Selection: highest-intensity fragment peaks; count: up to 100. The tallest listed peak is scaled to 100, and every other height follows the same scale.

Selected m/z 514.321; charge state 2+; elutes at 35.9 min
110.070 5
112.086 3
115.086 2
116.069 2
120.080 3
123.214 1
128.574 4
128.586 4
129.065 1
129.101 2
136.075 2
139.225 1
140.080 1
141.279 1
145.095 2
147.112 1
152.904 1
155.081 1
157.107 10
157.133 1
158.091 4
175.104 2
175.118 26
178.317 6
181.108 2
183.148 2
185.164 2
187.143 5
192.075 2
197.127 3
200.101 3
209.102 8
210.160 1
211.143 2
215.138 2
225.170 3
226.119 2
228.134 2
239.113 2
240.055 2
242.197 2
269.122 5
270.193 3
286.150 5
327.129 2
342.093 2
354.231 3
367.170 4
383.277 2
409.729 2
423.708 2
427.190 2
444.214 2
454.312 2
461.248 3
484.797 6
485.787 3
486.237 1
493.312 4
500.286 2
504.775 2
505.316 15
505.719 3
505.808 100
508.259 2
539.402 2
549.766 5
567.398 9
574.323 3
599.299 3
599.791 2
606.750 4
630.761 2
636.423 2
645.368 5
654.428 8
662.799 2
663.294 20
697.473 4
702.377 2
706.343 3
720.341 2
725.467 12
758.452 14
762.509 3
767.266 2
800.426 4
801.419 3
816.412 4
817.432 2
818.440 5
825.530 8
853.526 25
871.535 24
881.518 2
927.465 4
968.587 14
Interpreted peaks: immonium R-NH3 at 112.086; y1-H2O at 157.107; y1-NH3 at 158.091; y1 at 175.118; internal-AQ at 200.101; a2 at 242.197; b2 at 270.193; y2-NH3 at 286.150; b7-H2O²⁺ at 354.231; b3 at 383.277; b4 at 454.312; y4 at 461.248; parent-H2O²⁺ at 505.316; parent-NH3²⁺ at 505.808; a5 at 539.402; b5 at 567.398; b6-H2O at 636.423; y6 at 645.368; b6 at 654.428; a7 at 697.473; b7 at 725.467; y7 at 758.452; a8 at 825.530; b8 at 853.526; y8 at 871.535
Possible peptides:
1) RLLALSAQR (99%)
Modifications: none
Elemental formula: C44H82N16O12
Cleavages seen: 8 of 8
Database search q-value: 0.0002
Neutral mass: 1026.627 Da
Residues the ladder does not order: none

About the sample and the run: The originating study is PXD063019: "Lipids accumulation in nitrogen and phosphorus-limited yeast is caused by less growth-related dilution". Organisms in this study: Yarrowia lipolytica and Rhodotorula toruloides. Cleavage enzyme: trypsin. Precursors were fragmented using HCD.